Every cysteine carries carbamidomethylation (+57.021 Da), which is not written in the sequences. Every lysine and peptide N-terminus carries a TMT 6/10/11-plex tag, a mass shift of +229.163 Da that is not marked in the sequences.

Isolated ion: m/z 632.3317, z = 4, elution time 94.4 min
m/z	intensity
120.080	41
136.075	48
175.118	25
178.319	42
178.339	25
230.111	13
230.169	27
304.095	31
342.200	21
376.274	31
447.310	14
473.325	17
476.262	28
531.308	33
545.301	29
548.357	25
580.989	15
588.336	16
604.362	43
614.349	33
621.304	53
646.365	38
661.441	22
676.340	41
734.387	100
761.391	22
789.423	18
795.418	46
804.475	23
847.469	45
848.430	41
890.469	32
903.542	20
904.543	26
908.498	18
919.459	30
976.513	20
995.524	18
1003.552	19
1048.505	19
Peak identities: 175.118 -> y1+; 545.301 -> y4+; 676.340 -> y5+; 789.423 -> y6+; 890.469 -> y7+; 1003.552 -> y8+; 531.308 -> b3+; 795.418 -> b5+; 908.498 -> b6+; 995.524 -> b7+; 614.349 -> b4-H2O+; 120.080 -> F immonium; 136.075 -> Y immonium; 230.169 -> intact tag
Candidate peptides:
- GPFTYISPSNTELTLMIQER | 99%
Elemental formula: C110[13C]4H181N26[15N]O35S; Calculated mass: 2525.3039 Da; Mass error: -2.4 ppm; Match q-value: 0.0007; Source protein: Adhesion G protein-coupled receptor E5 (ADGRE5, P48960); Position in protein: 348-367; Organism: Homo sapiens; Observed mass: 2525.298 Da
Apparently also in the isolation window: FDEILEASDGIMVAR (3+, m/z 632.33): 476.262 -> y4+; 621.304 -> b3+; 646.365 -> y6+; 734.387 -> b4+; 761.391 -> y7+; 847.469 -> b5+; 919.459 -> y9+; 976.513 -> b6+; 1048.505 -> y10+

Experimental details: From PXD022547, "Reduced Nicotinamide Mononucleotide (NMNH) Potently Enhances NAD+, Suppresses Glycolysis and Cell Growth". Organism(s): Homo sapiens. Digestion enzyme: trypsin. Data were collected with HCD fragmentation on Orbitrap Fusion Lumos.